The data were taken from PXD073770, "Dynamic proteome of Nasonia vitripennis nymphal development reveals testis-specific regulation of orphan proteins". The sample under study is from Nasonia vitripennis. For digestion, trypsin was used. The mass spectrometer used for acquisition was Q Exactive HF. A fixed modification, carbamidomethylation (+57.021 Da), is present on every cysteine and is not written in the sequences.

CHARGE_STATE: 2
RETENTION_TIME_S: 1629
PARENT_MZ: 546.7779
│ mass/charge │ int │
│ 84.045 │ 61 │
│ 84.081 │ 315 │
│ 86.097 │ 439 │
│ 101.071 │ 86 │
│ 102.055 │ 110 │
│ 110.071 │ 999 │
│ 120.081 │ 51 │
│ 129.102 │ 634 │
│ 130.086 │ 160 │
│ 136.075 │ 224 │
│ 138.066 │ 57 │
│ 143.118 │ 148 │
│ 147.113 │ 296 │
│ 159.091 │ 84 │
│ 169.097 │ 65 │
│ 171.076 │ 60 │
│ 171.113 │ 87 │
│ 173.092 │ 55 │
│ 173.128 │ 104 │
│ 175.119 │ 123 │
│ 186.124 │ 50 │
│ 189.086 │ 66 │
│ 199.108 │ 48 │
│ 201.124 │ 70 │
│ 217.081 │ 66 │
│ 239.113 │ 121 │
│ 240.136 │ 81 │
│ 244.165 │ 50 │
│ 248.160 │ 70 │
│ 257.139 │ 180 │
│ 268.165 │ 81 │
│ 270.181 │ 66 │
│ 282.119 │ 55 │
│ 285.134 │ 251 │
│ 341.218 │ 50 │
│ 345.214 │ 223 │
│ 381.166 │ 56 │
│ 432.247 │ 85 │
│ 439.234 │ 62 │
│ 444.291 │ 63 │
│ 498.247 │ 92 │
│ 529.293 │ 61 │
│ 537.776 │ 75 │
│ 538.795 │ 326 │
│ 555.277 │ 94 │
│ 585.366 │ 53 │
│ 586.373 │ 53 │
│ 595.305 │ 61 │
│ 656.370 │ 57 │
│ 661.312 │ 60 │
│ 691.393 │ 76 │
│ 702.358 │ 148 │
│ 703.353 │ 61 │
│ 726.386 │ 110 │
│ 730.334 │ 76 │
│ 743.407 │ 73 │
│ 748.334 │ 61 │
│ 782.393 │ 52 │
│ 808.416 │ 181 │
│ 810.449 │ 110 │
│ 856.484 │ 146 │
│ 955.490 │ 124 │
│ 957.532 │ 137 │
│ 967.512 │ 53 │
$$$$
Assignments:
y1 147.113
y2 248.160
y3 345.214
y4 432.247
y5 595.305
y7 808.416
y8 955.490
b2 285.134
b4 498.247
b5 661.312
b6 748.334
y1-H2O 129.102
y1-NH3 130.086
b3-H2O 381.166
b6-H2O 730.334
a2 257.139
parent-H2O++ 537.776
internal PT-CO 171.113
internal PT 199.108
K-NH3 immonium 84.081
H immonium 110.071
F immonium 120.081
Y immonium 136.075
Peptide matches:
  HFNVYSPTK, probability 99%
Modifications: none
Monoisotopic mass: 1091.5400 Da
Precursor mass error: +1.1 ppm
Bond coverage: 7 of 8
Precursor neutral mass: 1091.541 Da